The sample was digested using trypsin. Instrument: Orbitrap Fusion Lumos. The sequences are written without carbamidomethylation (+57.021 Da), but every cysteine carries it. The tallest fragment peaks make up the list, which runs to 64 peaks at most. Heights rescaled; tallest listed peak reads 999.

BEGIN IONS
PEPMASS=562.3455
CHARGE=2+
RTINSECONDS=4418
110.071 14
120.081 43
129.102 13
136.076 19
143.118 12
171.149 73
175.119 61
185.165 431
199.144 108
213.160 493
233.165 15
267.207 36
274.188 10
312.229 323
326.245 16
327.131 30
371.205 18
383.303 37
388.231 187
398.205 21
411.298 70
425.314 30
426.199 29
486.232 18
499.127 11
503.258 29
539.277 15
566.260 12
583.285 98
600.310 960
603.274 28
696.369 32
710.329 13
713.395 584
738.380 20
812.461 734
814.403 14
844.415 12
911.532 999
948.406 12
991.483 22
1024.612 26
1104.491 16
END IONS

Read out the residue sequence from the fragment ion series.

The precursor appears at m/z 562.3455 with charge 2+; its neutral mass is 1122.676 Da.

Start at 19.018 (water plus a proton) and follow the y series from the C-terminus:
y1 175.119: +156.101 = R
y2 274.188: +99.069 = V
y3 388.231: +114.043 = N
y4 503.258: +115.027 = D
y5 600.310: +97.052 = P
y6 713.395: +113.085 = L/I
y7 812.461: +99.066 = V
y8 911.532: +99.071 = V
y9 1024.612: +113.080 = L/I
Remaining mass between the last y ion and MH+: 99.07 = V

b ladder from the N-terminus, baseline proton = 1.007:
b2 213.160: +212.153 = possibly L/I + V
b3 312.229: +99.069 = V
b4 411.298: +99.069 = V

With a calculated mass of 1122.676 Da, VIVVLPDNVR is the matched peptide. Caveat: nothing in these steps tells L from I.

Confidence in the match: 99%
Annotation: y1 (175.119); y2 (274.188); y3 (388.231); y4 (503.258); y5 (600.310); y6 (713.395); y7 (812.461); y8 (911.532); y9 (1024.612); b2 (213.160); b3 (312.229); b4 (411.298); y3-NH3 (371.205); y4-NH3 (486.232); y5-NH3 (583.285); y6-NH3 (696.369); a2 (185.165); a4 (383.303); int(VV-CO) (171.149); int(VV) (199.144); int(PDN) (327.131); int(IVVL) (425.314); int(PDNV) (426.199)